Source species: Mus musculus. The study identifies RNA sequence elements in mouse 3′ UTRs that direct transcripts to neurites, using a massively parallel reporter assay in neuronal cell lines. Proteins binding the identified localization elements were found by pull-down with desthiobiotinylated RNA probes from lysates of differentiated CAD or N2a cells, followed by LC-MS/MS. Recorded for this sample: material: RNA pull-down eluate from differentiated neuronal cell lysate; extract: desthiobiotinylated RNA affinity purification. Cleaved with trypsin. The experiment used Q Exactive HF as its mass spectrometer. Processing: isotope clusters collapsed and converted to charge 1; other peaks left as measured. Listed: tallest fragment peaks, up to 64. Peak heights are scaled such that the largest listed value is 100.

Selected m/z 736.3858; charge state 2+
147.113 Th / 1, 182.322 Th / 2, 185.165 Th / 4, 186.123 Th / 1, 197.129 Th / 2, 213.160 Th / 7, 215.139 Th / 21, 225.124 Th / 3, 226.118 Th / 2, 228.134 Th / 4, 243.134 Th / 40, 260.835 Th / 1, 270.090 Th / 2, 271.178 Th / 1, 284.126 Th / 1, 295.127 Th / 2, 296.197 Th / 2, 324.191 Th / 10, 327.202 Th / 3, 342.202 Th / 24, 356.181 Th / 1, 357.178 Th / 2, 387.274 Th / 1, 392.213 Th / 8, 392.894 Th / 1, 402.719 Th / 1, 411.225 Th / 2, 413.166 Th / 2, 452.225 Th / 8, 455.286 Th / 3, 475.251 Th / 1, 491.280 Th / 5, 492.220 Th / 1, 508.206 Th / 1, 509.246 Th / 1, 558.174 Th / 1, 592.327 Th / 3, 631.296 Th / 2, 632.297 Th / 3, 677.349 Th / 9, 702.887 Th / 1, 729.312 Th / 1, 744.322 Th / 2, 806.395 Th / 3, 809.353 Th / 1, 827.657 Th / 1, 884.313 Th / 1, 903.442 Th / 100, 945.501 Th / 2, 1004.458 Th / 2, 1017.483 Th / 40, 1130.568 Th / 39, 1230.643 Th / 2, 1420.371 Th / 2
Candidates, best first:
  ELVLNPEGEVSSAK [99%]
Mods: none | Formula: C63H106N16O24 | Error: +0.3 ppm | Share of listed intensity explained: 86% | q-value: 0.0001 | Neutral mass: 1470.757 Da
Fragment matches:
ion	m/z
y1+	147.113
int LV-CO	185.165
int LV	213.160
a2+	215.139
b2-H2O+	225.124
int LN	228.134
b2+	243.134
int PEG	284.126
b3-H2O+	324.191
int VLN	327.202
b3+	342.202
y4+	392.213
int PEGE	413.166
y9++	452.225
b4+	455.286
y5+	491.280
y10++	509.246
y7+	677.349
y8+	806.395
y9+	903.442
y10+	1017.483
y11+	1130.568